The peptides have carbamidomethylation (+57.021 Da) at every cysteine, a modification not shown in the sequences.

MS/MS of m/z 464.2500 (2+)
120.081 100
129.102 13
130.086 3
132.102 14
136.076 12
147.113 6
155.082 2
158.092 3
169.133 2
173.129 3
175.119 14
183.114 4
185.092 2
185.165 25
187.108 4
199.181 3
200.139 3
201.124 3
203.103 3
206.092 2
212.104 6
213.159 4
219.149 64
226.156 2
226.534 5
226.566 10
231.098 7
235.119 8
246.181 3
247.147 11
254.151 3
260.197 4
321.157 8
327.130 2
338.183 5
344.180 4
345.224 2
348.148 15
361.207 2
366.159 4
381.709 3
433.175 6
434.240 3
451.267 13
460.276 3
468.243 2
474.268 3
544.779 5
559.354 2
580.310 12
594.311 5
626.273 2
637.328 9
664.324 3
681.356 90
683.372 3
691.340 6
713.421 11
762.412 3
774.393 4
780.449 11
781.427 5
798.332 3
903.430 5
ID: FVTEIYR (50%); or FVTELYR (50%)
Measured neutral mass: 926.485 Da
Peaks accounted for (first sequence):
120.08 → imm(F)
681.36 → y5
219.15 → a2
175.12 → y1
451.27 → y3
136.08 → imm(Y)
580.31 → y4
247.15 → b2
321.16 → y2-NH3
231.10 → internal TE
338.18 → y2
183.11 → internal VT-H2O
344.18 → internal TEI
201.12 → internal VT
381.71 → y6-H2O++
158.09 → y1-NH3
762.41 → y6-H2O
434.24 → y3-NH3
203.10 → internal TE-CO
173.13 → internal VT-CO

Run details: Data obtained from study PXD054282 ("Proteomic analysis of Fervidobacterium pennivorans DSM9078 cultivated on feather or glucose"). Sample from Fervidobacterium pennivorans DSM 9078. The protein sample was treated with trypsin for digestion. Acquired on Orbitrap Exploris 480.